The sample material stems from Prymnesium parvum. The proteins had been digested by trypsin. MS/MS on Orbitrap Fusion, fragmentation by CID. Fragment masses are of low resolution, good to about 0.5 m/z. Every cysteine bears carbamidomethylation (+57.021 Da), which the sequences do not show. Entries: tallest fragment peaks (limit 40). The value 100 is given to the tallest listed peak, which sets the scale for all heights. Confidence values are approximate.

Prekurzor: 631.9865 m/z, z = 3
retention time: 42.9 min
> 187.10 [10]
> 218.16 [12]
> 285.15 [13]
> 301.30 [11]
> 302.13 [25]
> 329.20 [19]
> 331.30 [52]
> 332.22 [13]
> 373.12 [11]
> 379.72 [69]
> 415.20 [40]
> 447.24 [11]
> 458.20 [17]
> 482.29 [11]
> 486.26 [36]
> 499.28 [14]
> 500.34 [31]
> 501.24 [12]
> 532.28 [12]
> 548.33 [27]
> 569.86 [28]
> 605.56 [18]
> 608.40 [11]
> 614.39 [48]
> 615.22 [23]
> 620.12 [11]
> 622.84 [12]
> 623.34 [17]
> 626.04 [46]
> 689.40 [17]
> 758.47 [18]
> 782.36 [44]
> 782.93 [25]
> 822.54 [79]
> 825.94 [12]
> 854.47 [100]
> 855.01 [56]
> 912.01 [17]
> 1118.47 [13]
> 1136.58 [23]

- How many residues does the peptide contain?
  Residue count: 18.

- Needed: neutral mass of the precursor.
  Taking the proton mass 1.00728 off the m/z and then multiplying by 3 gives 1892.938 Da.

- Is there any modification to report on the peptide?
  Modifications to report: none.

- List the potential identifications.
  ADGSSVNVYKDPITDKGK
Probability: 99%
Also possible: none in contention

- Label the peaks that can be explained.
  187.10 -> b2, 331.30 -> b4 or y6(2+), 379.72 -> y7(2+), 447.24 -> y4 or b9(2+), 499.28 -> b6-H2O, 548.33 -> y5, 608.40 -> b12-H2O(2+) or y17(3+), 623.34 -> y11-H2O(2+), 626.04 -> precursor-H2O(3+), 689.40 -> y12(2+), 758.47 -> y7, 782.36 -> y14(2+) or b15(2+), 825.94 -> y15(2+), 854.47 -> y16(2+), 912.01 -> y17(2+), 1118.47 -> b11-H2O, 1136.58 -> b11